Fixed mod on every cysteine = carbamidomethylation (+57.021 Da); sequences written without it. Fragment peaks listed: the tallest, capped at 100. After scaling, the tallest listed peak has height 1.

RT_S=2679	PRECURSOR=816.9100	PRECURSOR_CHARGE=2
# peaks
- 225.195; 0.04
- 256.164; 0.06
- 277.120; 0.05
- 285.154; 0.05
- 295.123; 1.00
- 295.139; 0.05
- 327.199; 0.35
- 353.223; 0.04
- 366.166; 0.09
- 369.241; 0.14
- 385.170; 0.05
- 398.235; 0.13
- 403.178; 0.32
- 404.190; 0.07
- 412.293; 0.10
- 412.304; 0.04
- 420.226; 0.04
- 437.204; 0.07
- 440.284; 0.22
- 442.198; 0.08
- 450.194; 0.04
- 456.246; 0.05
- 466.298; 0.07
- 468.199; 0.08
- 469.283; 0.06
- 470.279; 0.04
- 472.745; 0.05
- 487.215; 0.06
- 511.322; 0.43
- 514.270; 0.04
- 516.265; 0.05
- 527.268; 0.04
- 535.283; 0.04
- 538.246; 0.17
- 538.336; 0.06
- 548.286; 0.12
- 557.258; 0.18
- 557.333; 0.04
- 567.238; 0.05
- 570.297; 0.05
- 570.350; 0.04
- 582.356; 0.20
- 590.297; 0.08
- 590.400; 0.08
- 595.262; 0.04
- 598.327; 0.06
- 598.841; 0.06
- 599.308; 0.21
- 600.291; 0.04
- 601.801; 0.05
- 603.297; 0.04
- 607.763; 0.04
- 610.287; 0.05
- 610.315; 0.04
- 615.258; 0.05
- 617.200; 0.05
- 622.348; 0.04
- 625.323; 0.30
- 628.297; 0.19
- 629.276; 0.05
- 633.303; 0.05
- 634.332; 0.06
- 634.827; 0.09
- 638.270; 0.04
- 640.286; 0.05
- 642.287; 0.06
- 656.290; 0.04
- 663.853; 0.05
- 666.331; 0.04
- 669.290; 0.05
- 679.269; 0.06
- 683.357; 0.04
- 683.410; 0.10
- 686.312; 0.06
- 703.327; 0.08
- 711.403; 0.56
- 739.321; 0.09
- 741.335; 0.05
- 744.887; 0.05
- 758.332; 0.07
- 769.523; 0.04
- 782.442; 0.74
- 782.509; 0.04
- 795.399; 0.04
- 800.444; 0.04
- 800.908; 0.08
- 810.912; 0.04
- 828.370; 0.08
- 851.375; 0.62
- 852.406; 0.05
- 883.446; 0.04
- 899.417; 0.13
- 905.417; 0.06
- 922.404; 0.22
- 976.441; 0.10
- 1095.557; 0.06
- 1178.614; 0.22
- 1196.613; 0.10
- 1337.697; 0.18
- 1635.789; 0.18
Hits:
1. AALALAAEAPSETAAFE - 99%
Formula: C72H113N17O26
Theoretical neutral mass: 1631.8043 Da
Bonds covered: 11 of 16
Source protein: Thioredoxin (CCNA_00109, A0A0H3C5Z7)
Protein positions: 204-220
Neutral mass: 1631.805 Da
Stretches of unproven order: A1-L3, P10-E12, F16-E17
Annotated peaks:
ion	m/z
b3+	256.16
y2-H2O+	277.12
y2+	295.12
b4+	327.20
y3+	366.17
int EAPS	385.17
a5+	412.29
y4+	437.20
b5+	440.28
b6+	511.32
y5+	538.25
b7+	582.36
a8+	683.41
b8+	711.40
b9+	782.44
y8+	851.38
y9+	922.40
b12+	1095.56
b13-H2O+	1178.61
b13+	1196.61

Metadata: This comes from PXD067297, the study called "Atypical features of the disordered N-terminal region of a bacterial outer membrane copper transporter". Sample organism: Caulobacter vibrioides NA1000. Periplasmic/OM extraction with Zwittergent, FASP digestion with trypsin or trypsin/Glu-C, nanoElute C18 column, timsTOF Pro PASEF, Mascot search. Sample conditions: strain: NA1000; medium: PYE. Enzyme: trypsin. Measurements were performed with timsTOF Pro as the instrument.